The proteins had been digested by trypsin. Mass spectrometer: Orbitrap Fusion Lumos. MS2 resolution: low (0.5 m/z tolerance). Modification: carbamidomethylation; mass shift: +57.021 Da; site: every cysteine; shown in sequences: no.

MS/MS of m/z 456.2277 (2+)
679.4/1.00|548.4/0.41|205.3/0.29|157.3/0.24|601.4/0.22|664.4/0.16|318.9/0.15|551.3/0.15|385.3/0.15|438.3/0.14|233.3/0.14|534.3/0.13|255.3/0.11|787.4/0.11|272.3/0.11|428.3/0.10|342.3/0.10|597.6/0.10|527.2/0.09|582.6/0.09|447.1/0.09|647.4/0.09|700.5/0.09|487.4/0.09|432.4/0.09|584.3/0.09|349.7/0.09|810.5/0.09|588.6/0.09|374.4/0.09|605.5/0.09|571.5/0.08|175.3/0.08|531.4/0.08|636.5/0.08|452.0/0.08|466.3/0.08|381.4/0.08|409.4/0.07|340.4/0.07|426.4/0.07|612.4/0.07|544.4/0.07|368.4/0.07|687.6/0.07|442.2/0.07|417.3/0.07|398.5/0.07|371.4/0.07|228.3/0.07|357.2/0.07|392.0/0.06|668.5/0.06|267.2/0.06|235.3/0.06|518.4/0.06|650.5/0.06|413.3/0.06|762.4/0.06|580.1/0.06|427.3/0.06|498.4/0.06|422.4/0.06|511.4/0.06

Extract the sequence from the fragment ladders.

Precursor m/z 456.2277 at 2+ works out to 910.441 Da neutral mass.

With water plus a proton (19.018) as the starting point, the y ladder from the C-terminus reads:
y1 175.3: +156.3 = R
y2 272.3: +97.0 = P
y3 385.3: +113.0 = L/I
y4 548.4: +163.1 = Y
y5 679.4: +131.0 = M
y6 810.5: +131.1 = M
Intact peptide (MH+) less the final y ion: 100.9 = T

b ions: N-terminus first, starting mass one proton (1.007):
b2 233.3: +232.3 = a gap (could be M + T, in either order)
b4 527.2: +293.9 = a gap (could be F + F, or F + M(+15.99), or M + Y, or M(+15.99) + M(+15.99), in either order)
Taking water and the last b ion from MH+ leaves 366.2 = a gap that this step does not resolve

The spectrum matches TMMYIPR, whose calculated mass is 910.440 Da. These steps cannot tell L from I.

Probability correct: 99%
Labelled peaks: 175.3 y1; 233.3 b2; 272.3 y2; 340.4 y5++; 368.4 y3-NH3; 385.3 y3; 527.2 b4; 548.4 y4; 612.4 a5; 679.4 y5; 810.5 y6